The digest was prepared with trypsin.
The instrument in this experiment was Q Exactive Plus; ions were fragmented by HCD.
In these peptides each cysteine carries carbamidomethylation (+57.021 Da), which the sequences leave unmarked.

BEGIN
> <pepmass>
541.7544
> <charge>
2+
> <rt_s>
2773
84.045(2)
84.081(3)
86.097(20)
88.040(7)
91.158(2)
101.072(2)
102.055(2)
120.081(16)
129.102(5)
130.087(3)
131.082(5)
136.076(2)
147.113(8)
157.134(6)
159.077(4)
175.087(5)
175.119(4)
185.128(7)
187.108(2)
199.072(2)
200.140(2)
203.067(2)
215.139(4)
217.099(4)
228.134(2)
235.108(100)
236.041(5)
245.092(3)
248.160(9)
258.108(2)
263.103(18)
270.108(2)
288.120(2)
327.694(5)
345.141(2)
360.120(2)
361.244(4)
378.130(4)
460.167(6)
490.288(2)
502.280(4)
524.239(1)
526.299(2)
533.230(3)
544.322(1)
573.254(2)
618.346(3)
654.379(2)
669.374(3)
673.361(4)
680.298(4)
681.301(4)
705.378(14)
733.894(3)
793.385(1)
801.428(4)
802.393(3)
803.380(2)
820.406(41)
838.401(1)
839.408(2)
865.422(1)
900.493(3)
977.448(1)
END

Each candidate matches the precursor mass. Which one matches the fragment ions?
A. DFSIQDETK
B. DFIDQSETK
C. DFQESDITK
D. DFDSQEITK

D. Matching the b and y ions to the spectrum gives 4 for A, 4 for B, 5 for C and 9 for D.

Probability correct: 0.99
Fragment annotation: {"84.045": "imm(E-H2O)", "84.081": "imm(K-NH3)", "86.097": "imm(L/I)", "88.040": "a1+", "101.072": "imm(Q)", "102.055": "imm(E)", "120.081": "imm(F)", "129.102": "y1-H2O+", "130.087": "y1-NH3+", "147.113": "y1+", "203.067": "int(DS)", "215.139": "int(IT)", "235.108": "a2+", "245.092": "b2-H2O+", "248.160": "y2+", "258.108": "int(QE)", "263.103": "b2+", "345.141": "int(SQE)", "360.120": "b3-H2O+", "361.244": "y3+", "378.130": "b3+", "460.167": "int(DSQE)", "490.288": "y4+", "618.346": "y5+", "705.378": "y6+", "802.393": "y7-H2O+", "803.380": "y7-NH3+", "820.406": "y7+"}
Looks chimeric with: ESALFENDR [z=2] - y1+ 175.119, b3+ 288.120, y4+ 533.230, y5+ 680.298, y6+ 793.385